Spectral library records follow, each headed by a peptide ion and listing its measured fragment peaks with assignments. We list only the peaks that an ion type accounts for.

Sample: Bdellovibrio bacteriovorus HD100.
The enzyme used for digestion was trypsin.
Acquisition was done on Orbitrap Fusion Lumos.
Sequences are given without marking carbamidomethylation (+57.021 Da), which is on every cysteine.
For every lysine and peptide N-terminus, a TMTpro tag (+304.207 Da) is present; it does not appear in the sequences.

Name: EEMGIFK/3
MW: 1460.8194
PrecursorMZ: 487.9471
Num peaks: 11
120.081 48 imm(F)
299.698 6 y2++
305.214 10 whole tag
434.259 13 b1
451.320 91 y1
535.304 9 a2
563.299 58 b2
598.387 72 y2
694.339 19 b3
751.360 100 b4
864.444 11 b5
Estimated probability: 99%

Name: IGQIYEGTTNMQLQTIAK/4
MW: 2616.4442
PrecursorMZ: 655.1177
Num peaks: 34
136.075 38 imm(Y)
216.097 3 internal TN
242.149 4 internal QI
246.090 2 internal NM
260.106 4 internal MQ
265.117 3 internal YE-CO
293.112 9 internal YE
305.214 4 whole tag
325.187 3 internal LQT-H2O
343.196 3 internal LQT
347.138 2 internal TNM
350.134 4 internal YEG
390.303 2 a1
418.298 17 b1
423.770 2 y5-H2O++
451.319 42 y1
475.319 11 b2
522.356 99 y2
575.382 9 a3
603.378 100 b3
635.441 21 y3
688.467 9 a4
716.462 79 b4
736.488 23 y4
846.533 5 y5-H2O
847.524 5 y5-NH3
864.545 8 y5
879.524 15 b5
959.617 2 y6-H2O
977.631 5 y6
1008.566 10 b6
1065.588 4 b7
1105.686 2 y7
1166.629 2 b8
Estimated probability: 99%

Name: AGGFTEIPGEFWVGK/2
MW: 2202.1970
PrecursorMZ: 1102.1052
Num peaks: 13
348.257 17 a1
376.250 15 b1
451.320 16 y1
490.295 9 b3
508.339 93 y2
607.408 28 y3
738.413 15 b5
793.490 15 y4
867.451 100 b6
980.533 71 b7
1093.602 14 precursor-NH3++
1223.665 58 y8
1224.673 74 y8 M+1
Estimated probability: 99%